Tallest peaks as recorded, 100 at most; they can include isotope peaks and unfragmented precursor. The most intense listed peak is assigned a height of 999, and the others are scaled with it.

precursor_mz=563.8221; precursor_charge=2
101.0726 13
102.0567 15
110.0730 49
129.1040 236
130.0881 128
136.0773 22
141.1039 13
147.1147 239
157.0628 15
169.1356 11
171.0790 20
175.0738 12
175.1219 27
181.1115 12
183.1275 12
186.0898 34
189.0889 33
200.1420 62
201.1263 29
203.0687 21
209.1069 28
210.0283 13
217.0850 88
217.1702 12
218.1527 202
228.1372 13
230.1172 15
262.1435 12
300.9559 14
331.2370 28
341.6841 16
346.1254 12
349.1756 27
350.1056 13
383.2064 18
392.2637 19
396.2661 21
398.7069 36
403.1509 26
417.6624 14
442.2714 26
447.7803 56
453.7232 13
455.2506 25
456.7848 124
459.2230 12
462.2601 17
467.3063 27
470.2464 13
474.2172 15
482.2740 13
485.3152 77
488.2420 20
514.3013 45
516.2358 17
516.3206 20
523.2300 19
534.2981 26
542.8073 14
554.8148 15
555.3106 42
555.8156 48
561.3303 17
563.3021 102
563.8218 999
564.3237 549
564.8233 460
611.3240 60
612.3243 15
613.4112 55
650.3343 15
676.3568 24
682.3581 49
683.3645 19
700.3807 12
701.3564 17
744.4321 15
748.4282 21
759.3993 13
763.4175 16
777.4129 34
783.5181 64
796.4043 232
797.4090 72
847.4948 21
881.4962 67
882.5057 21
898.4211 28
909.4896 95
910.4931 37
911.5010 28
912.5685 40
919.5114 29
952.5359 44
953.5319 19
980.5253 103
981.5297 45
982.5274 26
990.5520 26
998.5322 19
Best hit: [+26.0157]-RAEVEANLAK - favoured, 75%
Neutral mass: 1125.630 Da
Peak labels: 102.06 is imm E | 129.10 is y1-H2O | 130.09 is y1-NH3 | 147.11 is y1 | 183.13 is b1 | 200.14 is y2-H2O | 201.13 is y2-NH3 | 218.15 is y2 | 331.24 is y3 | 341.68 is b6^2 | 383.21 is b3 | 398.71 is b7^2 | 455.25 is b8^2 | 482.27 is b4 | 516.32 is y5 | 554.81 is precursor-H2O^2 | 555.31 is precursor-NH3^2 | 555.82 is precursor-NH3^2 iso1 | 563.82 is precursor^2 | 564.32 is precursor^2 iso1 | 564.82 is precursor^2 iso2 | 611.32 is b5 | 612.32 is b5 iso1 | 682.36 is b6 | 683.36 is b6 iso1 | 744.43 is y7 | 796.40 is b7 | 797.41 is b7 iso1 | 881.50 is a8 | 882.51 is a8 iso1 | 909.49 is b8 | 910.49 is b8 iso1 | 911.50 is b8 iso2 | 952.54 is a9 | 953.53 is a9 iso1 | 980.53 is b9 | 981.53 is b9 iso1 | 982.53 is b9 iso2

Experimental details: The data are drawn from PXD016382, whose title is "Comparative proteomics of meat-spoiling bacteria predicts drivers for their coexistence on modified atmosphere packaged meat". Proteins were proteolysed with trypsin. For these measurements the instrument was Q Exactive HF-X and fragmentation was done by HCD.